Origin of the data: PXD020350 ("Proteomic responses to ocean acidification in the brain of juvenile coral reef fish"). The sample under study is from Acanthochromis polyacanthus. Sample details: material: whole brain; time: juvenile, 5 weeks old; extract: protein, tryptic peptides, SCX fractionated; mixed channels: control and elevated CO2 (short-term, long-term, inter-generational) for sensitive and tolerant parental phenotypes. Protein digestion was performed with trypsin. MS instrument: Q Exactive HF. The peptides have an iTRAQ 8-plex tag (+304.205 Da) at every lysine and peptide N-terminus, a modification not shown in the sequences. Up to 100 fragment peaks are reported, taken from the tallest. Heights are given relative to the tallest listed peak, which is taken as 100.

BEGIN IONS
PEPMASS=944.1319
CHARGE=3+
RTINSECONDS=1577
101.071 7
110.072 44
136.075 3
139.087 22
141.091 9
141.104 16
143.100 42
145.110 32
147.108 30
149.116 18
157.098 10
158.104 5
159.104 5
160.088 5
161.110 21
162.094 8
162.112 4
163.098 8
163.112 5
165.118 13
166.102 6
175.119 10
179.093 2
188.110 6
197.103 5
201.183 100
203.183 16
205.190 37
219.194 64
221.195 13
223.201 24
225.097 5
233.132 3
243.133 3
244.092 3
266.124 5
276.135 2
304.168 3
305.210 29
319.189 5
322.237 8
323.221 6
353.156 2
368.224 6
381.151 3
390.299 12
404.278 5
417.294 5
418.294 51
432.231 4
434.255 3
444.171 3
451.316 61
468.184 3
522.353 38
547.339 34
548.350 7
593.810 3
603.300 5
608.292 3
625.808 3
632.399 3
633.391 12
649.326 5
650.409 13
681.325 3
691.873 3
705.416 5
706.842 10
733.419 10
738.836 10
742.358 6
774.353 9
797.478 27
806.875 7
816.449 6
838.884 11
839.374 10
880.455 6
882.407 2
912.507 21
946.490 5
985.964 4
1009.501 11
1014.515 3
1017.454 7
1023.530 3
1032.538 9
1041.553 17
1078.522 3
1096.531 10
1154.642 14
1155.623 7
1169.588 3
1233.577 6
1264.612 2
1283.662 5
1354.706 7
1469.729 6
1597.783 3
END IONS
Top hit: IEWM[Oxidation]ESHQDAELEDFQAK
How sure: 99%
PTMs: oxidation on M4
Elemental formula: C110[13C]14H188N30[15N]2O41S
Monoisotopic mass: 2829.3741 Da
Share of listed intensity explained: 43%
Bond coverage: 17 of 17
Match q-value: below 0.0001
Source protein: Heat shock protein 5 (A0A3Q1F701)
Position in protein: 281-298
Organism: Acanthochromis polyacanthus
Order not shown by the fragments: none
Explained peaks: Q immonium = 101.071; H immonium = 110.072; cleaved tag = 305.210; internal SHQ = 353.156; internal HQD = 381.151; a1 = 390.299; b1 = 418.294; internal QDAE = 444.171; y1 = 451.316; internal SHQD = 468.184; y2 = 522.353; b2 = 547.339; b7-H2O^2 = 608.292; y3-H2O = 632.399; y3-NH3 = 633.391; y3 = 650.409; b8^2 = 681.325; a3 = 705.416; b3 = 733.419; b9^2 = 738.836; b10^2 = 774.353; y4 = 797.478; b4-CH4SO = 816.449; b11^2 = 838.884; b4 = 880.455; y5 = 912.507; b5 = 1009.501; b14^2 = 1017.454; y6-H2O = 1023.530; y6 = 1041.553; b6-H2O = 1078.522; b6 = 1096.531; y7 = 1154.642; b7-CH4SO = 1169.588; b7 = 1233.577; y8 = 1283.662; y9 = 1354.706; y10 = 1469.729; y11 = 1597.783